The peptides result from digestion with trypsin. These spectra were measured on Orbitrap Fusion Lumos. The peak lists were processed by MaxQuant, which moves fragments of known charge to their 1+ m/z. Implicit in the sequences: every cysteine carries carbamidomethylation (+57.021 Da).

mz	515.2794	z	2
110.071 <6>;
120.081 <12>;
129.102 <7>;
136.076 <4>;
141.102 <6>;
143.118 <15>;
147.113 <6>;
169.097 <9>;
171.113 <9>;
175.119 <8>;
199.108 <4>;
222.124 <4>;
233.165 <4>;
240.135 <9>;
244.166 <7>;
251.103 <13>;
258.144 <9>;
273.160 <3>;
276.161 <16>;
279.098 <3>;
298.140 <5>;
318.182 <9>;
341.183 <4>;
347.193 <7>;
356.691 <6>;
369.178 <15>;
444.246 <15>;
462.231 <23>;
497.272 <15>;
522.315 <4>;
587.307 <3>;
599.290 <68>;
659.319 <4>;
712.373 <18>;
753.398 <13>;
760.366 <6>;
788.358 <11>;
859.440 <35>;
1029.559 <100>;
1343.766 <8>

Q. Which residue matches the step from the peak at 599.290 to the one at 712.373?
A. A gap of 113.083 fits leucine or isoleucine (L/I), residue mass 113.084.

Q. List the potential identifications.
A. AVFLHGETR
Certainty: 99%

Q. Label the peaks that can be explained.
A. 110.071 -> immonium H | 120.081 -> immonium F | 143.118 -> a2 | 171.113 -> b2 | 175.119 -> y1 | 318.182 -> b3 | 356.691 -> y6++ | 462.231 -> y4 | 599.290 -> y5 | 712.373 -> y6 | 859.440 -> y7

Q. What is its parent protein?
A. Ribonuclease P protein subunit p30 (Rpp30, O88796), residues 227 to 235.

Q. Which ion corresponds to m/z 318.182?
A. Assignment for m/z 318.182: b3, i.e. the first 3 residues (AVF), charge 1+.

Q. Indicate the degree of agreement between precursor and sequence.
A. We calculate m/z 515.2774, so the error is +3.8 ppm.